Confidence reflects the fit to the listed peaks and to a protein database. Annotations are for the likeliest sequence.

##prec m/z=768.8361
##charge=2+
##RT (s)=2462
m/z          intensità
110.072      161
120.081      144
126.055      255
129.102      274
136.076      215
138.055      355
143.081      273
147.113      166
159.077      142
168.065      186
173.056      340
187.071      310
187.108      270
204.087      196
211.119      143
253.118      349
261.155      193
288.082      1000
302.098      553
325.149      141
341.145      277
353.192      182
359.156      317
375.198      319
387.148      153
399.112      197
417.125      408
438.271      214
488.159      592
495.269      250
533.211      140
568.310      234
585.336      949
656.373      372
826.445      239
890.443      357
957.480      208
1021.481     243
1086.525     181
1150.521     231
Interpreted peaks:
y1-H2O	129.102
y1	147.113
b2	173.056
y2	261.155
b3	288.082
a4	359.156
y3	375.198
b4	387.148
y5-NH3	568.310
y5	585.336
y6	656.373
y8-CH4SO	826.445
y8	890.443
y9-CH4SO	957.480
y9	1021.481
y10-CH4SO	1086.525
y10	1150.521
Candidate: GDDVEMSM[Oxidation]APLNNK, 0.95
PTMs: oxidation on M8
Theoretical neutral mass: 1535.6596 Da
Backbone bonds with an ion: 10 of 13
Measured neutral mass: 1535.658 Da
Order not shown by the fragments: G1-D2, S7-M8, P10-L11

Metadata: Derived from Drosophila melanogaster. Enzyme: trypsin. The peptide ions were fragmented by HCD; the mass spectrometer was Q Exactive.